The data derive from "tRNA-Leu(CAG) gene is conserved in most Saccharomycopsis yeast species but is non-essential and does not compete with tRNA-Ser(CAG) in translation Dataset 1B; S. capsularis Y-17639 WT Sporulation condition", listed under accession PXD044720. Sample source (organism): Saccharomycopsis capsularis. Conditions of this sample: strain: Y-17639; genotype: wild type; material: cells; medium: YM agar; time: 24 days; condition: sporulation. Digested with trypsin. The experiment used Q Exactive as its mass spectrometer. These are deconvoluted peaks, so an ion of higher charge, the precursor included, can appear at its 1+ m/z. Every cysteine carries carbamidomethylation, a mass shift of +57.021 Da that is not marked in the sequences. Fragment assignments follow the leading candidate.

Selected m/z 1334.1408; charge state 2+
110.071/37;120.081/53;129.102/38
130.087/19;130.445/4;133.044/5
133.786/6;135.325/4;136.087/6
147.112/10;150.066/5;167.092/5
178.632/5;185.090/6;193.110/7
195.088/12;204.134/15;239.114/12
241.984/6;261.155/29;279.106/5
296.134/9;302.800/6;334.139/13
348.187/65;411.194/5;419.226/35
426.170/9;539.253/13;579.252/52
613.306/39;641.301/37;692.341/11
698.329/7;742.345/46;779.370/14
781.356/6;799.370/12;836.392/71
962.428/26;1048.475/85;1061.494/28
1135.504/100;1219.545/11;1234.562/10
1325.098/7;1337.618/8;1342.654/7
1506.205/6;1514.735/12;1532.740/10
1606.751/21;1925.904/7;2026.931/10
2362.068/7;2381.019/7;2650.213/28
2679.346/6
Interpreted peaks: nothing assigned
Possible sequences: unassigned